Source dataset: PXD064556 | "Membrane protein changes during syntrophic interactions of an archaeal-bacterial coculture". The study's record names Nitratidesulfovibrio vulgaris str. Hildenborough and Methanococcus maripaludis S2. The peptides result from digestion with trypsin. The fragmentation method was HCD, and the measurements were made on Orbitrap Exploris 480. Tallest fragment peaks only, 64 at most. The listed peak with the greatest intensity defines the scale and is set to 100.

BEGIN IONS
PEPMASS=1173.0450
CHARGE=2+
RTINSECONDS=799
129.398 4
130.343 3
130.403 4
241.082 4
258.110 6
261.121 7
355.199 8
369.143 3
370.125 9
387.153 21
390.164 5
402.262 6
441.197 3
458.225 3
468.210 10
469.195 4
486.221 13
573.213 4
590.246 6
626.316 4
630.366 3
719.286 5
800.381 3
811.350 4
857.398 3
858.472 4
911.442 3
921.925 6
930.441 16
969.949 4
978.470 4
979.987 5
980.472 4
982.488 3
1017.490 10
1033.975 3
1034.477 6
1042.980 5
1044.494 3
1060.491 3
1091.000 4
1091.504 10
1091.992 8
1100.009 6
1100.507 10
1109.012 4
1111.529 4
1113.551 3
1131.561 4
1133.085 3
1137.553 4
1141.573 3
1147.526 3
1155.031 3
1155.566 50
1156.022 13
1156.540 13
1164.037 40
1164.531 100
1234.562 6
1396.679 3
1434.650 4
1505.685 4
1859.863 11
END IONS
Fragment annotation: 261.121 is y2 +NQ, 390.164 is y3 +E, 590.246 is y5 +AE, 719.286 is y6 +E, 1060.491 is y9 +KNV, 1147.526 is y10 +S, 1234.562 is y11 +S, 1434.650 is y13 +AE, 1505.685 is y14 +A, 1859.863 is y17 +PEK, 930.441 is y17 2+, 979.987 is y18 2+ +V, 1044.494 is y19 2+ +E, 1109.012 is y20 2+ +E, 258.110 is b2 +QE, 387.153 is b3 +E, 486.221 is b4 +V, 911.442 is b8, 982.488 is b9 +A, 1111.529 is b10 +E, 978.470 is b18 2+, 1042.980 is b19 2+ +E, 1100.009 is b20 2+ +N, 573.213 is y5-NH3, 921.925 is y17-NH3 2+, 1100.507 is y20-NH3 2+, 241.082 is b2-NH3, 369.143 is b3-H2O, 370.125 is b3-NH3, 468.210 is b4-H2O, 469.195 is b4-NH3, 1396.679 is b13-NH3, 969.949 is b18-NH3 2+, 1033.975 is b19-H2O 2+, 1034.477 is b19-NH3 2+, 1091.000 is b20-H2O 2+, 1091.504 is b20-NH3 2+, 458.225 is a4, 1164.037 is precursor-H2O 2+, 1164.531 is precursor-NH3 2+, 355.199 is int PEK, 626.316 is int PEKAAE
Interpretation: QEEVPEKAAESSKNVEAEENQ
Probability correct: 0.99
Modified residues: none | Monoisotopic mass: 2344.0666 Da | Share of listed intensity explained: 71% | Backbone bonds with an ion: 15 of 20 | Taxon: Methanococcus maripaludis